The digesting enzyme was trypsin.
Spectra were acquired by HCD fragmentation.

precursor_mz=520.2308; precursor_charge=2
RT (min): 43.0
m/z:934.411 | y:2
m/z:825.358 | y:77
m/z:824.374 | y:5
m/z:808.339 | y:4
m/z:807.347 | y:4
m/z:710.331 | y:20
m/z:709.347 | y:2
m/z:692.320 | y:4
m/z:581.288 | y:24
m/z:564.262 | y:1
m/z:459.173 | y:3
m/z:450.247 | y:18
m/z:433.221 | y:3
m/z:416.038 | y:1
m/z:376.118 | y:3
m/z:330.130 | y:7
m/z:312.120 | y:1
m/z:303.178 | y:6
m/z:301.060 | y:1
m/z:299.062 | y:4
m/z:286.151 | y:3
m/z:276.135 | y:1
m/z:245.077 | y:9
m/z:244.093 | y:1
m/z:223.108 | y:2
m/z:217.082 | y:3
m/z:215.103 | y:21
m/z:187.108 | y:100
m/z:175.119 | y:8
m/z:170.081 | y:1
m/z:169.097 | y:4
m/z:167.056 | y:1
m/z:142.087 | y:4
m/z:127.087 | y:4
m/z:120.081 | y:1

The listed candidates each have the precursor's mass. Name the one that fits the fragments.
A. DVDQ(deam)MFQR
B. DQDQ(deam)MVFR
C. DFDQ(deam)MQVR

A

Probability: 99%
Peak assignments: y1 +R (175.119), y2 +Q (303.178), y3 +F (450.247), y4 +M (581.288), y5 +Q(deam) (710.331), y6 +D (825.358), b2 +DV (215.103), b3 +D (330.130), b4 +Q(deam) (459.173), y2-NH3 (286.151), y3-NH3 (433.221), y4-NH3 (564.262), y6-H2O (807.347), y6-NH3 (808.339), b3-H2O (312.120), a2 (187.108), internal-DQ(deam)-CO (217.082), internal-DQ(deam) (245.077), internal-FQ (276.135), internal-DQ(deam)M (376.118), imm F (120.081)